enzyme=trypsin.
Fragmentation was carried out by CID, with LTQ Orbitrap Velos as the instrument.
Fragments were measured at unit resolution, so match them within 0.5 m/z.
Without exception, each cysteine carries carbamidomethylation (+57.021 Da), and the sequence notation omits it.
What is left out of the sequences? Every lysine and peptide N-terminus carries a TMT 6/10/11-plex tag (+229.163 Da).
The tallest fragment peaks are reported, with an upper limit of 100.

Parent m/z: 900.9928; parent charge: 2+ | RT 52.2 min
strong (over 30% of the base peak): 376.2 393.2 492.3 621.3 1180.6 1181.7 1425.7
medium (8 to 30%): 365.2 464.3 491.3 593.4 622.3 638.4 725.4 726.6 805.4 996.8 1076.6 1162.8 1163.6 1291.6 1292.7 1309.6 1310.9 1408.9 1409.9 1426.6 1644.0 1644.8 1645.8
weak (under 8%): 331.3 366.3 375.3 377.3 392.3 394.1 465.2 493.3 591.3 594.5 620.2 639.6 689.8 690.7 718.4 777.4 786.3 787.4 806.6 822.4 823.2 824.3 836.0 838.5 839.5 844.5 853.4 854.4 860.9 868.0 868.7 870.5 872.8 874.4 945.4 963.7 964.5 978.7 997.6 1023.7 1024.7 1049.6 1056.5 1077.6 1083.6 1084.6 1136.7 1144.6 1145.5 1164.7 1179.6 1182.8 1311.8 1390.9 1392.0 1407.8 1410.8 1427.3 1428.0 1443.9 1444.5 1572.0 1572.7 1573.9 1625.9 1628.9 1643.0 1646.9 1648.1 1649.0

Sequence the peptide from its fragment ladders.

A precursor at m/z 900.9928 with charge 2+ means a neutral mass of 1799.971 Da.

y series | from C-terminus | start H2O + H+ (19.018):
y1 376.2: +357.2 = K(+229.16)
y2 491.3: +115.1 = D
y3 638.4: +147.1 = F
y4 725.4: +87.0 = S
y5 838.5: +113.1 = L/I
y? 1083.6: +245.1 = a gap consistent with M + N
y? 1180.6: +97.0 = P
y? 1309.6: +129.0 = E
y? 1408.9: +99.3 = V
From the last y ion to the whole peptide (MH+): 392.1 = Y with the terminal +229.16

b series, N-terminal residue first, counted from a proton (1.007):
b1 393.2: +392.2 = Y with the terminal +229.16
b2 492.3: +99.1 = V
b3 621.3: +129.0 = E
b4 718.4: +97.1 = P
b5 805.4: +87.0 = S
b? 1076.6: +271.2 = a gap consistent with D + R
b? 1163.6: +87.0 = S
b? 1425.7: +262.1 = a gap consistent with D + F, or D + M(+15.99), or M + M, or V + Y
From the last b ion to the whole peptide (MH+ - H2O): 357.3 = K(+229.16)

Joining the ladders at b 805.4 and y 838.5: 158.1 = a gap consistent with A + S, or G + T

That gives YVEPS(158.1 Da)LSFDK; these steps do not settle the rest. Read L as L or I.

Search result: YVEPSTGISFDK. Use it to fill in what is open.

158.1 Da is TG, whose residues add up to 158.069.
Total: 1799.971 Da calculated, 1799.971 Da from the precursor.

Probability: 99%
Peak annotations: 376.2 y1; 491.3 y2; 638.4 y3; 725.4 y4; 838.5 y5; 1083.6 y8; 1180.6 y9; 1309.6 y10; 1408.9 y11; 393.2 b1; 492.3 b2; 621.3 b3; 718.4 b4; 805.4 b5; 1076.6 b8; 1163.6 b9; 1425.7 b11; 1291.6 y10-H2O; 787.4 b5-H2O; 1145.5 b9-H2O; 1407.8 b11-H2O; 365.2 a1; 464.3 a2; 593.4 a3; 777.4 a5; 377.3 y1 isotope; 394.1 b1 isotope; 493.3 b2 isotope; 622.3 b3 isotope; 639.6 y3 isotope; 726.6 y4 isotope; 806.6 b5 isotope; 839.5 y5 isotope; 1077.6 b8 isotope; 1084.6 y8 isotope; 1164.7 b9 isotope; 1181.7 y9 isotope; 1292.7 y10-H2O isotope; 1409.9 y11 isotope; 1426.6 b11 isotope